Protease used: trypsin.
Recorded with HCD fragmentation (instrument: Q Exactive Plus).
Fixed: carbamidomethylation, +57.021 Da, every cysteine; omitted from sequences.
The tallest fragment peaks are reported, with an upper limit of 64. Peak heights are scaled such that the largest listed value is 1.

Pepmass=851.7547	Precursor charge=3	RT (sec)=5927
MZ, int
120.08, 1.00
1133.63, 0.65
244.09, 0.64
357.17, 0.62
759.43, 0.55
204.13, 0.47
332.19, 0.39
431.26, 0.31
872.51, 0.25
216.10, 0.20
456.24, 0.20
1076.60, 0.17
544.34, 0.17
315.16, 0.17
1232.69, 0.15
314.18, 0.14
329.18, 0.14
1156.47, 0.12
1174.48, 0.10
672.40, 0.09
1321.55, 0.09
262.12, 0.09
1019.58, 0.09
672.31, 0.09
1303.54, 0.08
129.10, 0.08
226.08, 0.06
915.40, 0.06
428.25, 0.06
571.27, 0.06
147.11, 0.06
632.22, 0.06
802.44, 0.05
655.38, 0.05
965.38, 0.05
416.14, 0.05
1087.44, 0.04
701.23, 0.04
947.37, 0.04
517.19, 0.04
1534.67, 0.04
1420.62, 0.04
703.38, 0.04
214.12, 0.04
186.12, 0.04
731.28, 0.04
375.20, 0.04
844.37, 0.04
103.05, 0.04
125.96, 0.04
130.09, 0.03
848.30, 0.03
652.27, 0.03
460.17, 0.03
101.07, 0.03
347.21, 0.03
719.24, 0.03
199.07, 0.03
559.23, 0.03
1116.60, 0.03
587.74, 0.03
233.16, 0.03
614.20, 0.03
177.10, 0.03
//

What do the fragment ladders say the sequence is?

For precursor m/z 851.7547 and charge 3+: neutral mass 2552.242 Da.

The y series is read from the C-terminus and starts from water plus a proton (19.018):
y1 147.11: +128.09 = K
y2 204.13: +57.02 = G
y3 332.19: +128.06 = Q
y4 431.26: +99.07 = V
y5 544.34: +113.08 = L/I
y6 672.40: +128.06 = Q
y7 759.43: +87.03 = S
y8 872.51: +113.08 = L/I
y9 1019.58: +147.07 = F
y10 1076.60: +57.02 = G
y11 1133.63: +57.03 = G
y12 1232.69: +99.06 = V
Remainder from the last y ion to MH+: 1320.56 = residues not identified by this step

b ladder, starting at 1.007 for a proton, read from the N-terminus:
b2 244.09: +243.08 = a gap that fits D + Q, or E + N, or G + W (order open)
b3 357.17: +113.08 = L/I
b4 456.24: +99.07 = V
b5 571.27: +115.03 = D
b6 672.31: +101.04 = T
b8 844.37: +172.06 = a gap that fits D + G (order open)
b9 915.40: +71.03 = A
b11 1087.44: +172.04 = a gap that fits D + G (order open)
b12 1174.48: +87.04 = S
b13 1321.55: +147.07 = F
b14 1420.62: +99.07 = V
b? 1534.67: +114.05 = perhaps N, or G + G

From these steps alone: (243.08 Da)LVDT(172.06 Da)A(172.04 Da)SFVGGFLSQLVQGK. Any L could be I.

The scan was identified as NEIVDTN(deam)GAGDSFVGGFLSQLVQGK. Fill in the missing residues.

243.08 = NE (calculated 243.086)
172.06 = N(deam)G (calculated 172.048)
172.04 = GD (calculated 172.048)
Calculated mass 2552.239 Da; observed 2552.242 Da.

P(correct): 95%
Fragment matches:
- imm Q, 101.07
- imm F, 120.08
- y1-H2O, 129.10
- y1-NH3, 130.09
- y1, 147.11
- y2-H2O, 186.12
- y2, 204.13
- int. VGG, 214.12
- a2, 216.10
- b2-H2O, 226.08
- b2, 244.09
- int. GGF, 262.12
- y3-H2O, 314.18
- y3-NH3, 315.16
- a3, 329.18
- y3, 332.19
- b3, 357.17
- int. GGFL, 375.20
- y8-NH3^2, 428.25
- y4, 431.26
- b4, 456.24
- y5, 544.34
- b5, 571.27
- b6, 672.31
- y6, 672.40
- y7, 759.43
- b8, 844.37
- y8, 872.51
- b9, 915.40
- y9, 1019.58
- y10, 1076.60
- b11, 1087.44
- y11-NH3, 1116.60
- y11, 1133.63
- b12-H2O, 1156.47
- b12, 1174.48
- y12, 1232.69
- b13-H2O, 1303.54
- b13, 1321.55
- b14, 1420.62
- b16, 1534.67